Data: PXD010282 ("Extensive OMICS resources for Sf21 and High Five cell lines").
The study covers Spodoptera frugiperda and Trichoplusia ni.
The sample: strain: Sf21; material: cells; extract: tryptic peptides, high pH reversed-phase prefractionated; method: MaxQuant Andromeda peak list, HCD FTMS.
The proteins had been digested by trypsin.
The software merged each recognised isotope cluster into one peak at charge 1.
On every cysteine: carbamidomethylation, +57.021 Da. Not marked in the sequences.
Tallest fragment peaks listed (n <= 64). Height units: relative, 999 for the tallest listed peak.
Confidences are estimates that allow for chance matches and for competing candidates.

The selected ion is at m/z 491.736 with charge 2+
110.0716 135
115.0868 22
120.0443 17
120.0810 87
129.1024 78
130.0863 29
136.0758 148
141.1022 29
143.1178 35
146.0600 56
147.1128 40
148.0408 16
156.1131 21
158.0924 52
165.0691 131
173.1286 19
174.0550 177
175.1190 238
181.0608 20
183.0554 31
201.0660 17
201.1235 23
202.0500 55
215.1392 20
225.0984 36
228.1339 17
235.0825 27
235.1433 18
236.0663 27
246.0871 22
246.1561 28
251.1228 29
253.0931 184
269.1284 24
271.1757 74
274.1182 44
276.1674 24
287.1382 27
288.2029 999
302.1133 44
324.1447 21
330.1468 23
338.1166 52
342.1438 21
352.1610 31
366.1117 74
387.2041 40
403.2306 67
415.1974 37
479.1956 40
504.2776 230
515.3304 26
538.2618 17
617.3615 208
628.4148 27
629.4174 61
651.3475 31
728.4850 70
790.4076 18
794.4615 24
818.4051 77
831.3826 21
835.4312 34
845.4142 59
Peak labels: [(175.1190, "y1 +R"), (288.2029, "y2 +L"), (403.2306, "y3 +D"), (504.2776, "y4 +T"), (617.3615, "y5 +I"), (835.4312, "y6 +W[Dioxidation]"), (366.1117, "b2 +M[Oxidation]W[Dioxidation]"), (479.1956, "b3 +I"), (158.0924, "y1-NH3"), (271.1757, "y2-NH3"), (818.4051, "y6-NH3"), (302.1133, "b2-CH4SO"), (415.1974, "b3-CH4SO"), (338.1166, "a2"), (215.1392, "internal IT")]
Putative IDs: {"M[Oxidation]W[Dioxidation]ITDLR": "90%"}
Mods: oxidation on M1 and dioxidation on W2 | Theoretical neutral mass: 981.4590 Da | Bonds covered: 6 of 6 | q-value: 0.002